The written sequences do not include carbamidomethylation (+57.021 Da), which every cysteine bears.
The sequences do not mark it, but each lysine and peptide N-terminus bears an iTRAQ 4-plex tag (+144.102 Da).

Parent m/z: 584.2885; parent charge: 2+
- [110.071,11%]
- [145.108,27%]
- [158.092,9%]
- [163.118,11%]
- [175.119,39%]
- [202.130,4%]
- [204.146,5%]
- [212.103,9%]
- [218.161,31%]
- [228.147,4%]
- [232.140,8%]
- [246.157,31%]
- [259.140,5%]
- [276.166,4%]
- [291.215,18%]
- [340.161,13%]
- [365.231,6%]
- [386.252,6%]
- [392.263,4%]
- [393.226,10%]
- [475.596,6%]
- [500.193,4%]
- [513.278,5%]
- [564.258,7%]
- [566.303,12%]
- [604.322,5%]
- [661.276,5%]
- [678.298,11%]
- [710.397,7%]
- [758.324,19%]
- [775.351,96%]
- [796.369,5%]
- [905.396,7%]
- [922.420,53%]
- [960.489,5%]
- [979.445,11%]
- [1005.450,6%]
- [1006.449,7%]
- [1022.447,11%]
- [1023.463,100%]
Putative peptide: TFPNQCTR
Match confidence: almost certain, 99%
Chemical formula: C46[13C]3H78N15[15N]O15S
Calculated mass: 1166.5624 Da
Error: +0.0 ppm
Share of listed intensity explained: 61%
Backbone bonds with an ion: 6 of 7
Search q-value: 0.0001
Source protein: Serine protease inhibitor Kazal-type 10 (Spink10, Q8CAC8)
Species: Mus musculus
Neutral mass: 1166.562 Da
Order not shown by the fragments: Q5-C6
Ions assigned: cleaved tag = 145.108 | y1-NH3 = 158.092 | y1 = 175.119 | PN internal = 212.103 | a1 = 218.161 | b1 = 246.157 | y2-NH3 = 259.140 | y2 = 276.166 | PNQ internal = 340.161 | a2 = 365.231 | b2 = 393.226 | PNQC internal = 500.193 | y4 = 564.258 | b4 = 604.322 | y5-NH3 = 661.276 | y5 = 678.298 | y6-NH3 = 758.324 | y6 = 775.351 | y7-NH3 = 905.396 | y7 = 922.420

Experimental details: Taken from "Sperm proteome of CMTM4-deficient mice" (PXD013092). Biological source: Mus musculus. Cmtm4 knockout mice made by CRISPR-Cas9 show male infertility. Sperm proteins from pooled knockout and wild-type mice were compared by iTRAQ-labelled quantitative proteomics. Protein digestion was performed with trypsin. The instrument was Q Exactive.